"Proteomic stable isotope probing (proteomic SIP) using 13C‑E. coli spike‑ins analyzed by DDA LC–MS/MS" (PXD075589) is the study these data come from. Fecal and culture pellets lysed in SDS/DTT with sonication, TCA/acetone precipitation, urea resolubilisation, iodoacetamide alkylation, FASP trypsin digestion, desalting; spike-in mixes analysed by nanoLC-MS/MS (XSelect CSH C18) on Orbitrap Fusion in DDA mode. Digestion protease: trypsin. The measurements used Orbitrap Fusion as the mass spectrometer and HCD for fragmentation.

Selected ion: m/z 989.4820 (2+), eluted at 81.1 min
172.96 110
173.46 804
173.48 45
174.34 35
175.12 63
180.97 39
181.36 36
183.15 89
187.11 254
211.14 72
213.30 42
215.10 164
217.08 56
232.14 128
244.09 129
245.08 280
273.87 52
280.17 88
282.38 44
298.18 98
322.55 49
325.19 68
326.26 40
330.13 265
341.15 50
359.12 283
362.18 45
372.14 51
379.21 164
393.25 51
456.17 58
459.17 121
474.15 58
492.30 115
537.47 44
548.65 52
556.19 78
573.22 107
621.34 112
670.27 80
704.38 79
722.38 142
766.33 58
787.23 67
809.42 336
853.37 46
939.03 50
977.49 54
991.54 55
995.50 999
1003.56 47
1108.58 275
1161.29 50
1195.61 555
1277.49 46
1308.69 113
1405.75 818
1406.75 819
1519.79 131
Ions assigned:
- 995.50: y8+
- 1406.75: y12+ iso1
- 1405.75: y12+
- 1195.61: y10+
- 809.42: y7+
- 359.12: int. DEN
- 245.08: int. DE
- 1108.58: y9+
- 330.13: b3+
- 187.11: a2+
- 215.10: b2+
- 379.21: y3+
- 722.38: y6+
- 1519.79: y13+
- 244.09: int. EN
- 232.14: y2+
- 459.17: b4+
- 492.30: y4+
- 1308.69: y11+
- 621.34: y5+
- 573.22: b5+
- 298.18: int. PLS
- 183.15: int. PL-CO
- 280.17: int. PLS-H2O
- 670.27: b6+
- 704.38: y6-H2O+
- 556.19: b5-NH3+
- 211.14: int. PL
- 325.19: int. NPL
- 175.12: y1+
- 766.33: b7-NH3+
- 456.17: int. DENP
- 217.08: int. DE-CO
- 977.49: y8-H2O+
- 341.15: int. ENP
- 362.18: y3-NH3+
What it could be: {"DVDENPLSIWSTEIFGR": "99%"}
Molecular formula: C88H132N22O30
Calculated monoisotopic mass: 1976.9480 Da
Matched intensity: 79%
Bonds covered: 15 of 16
Measured neutral mass: 1976.949 Da
Order not fixed by the main ion series: D1-V2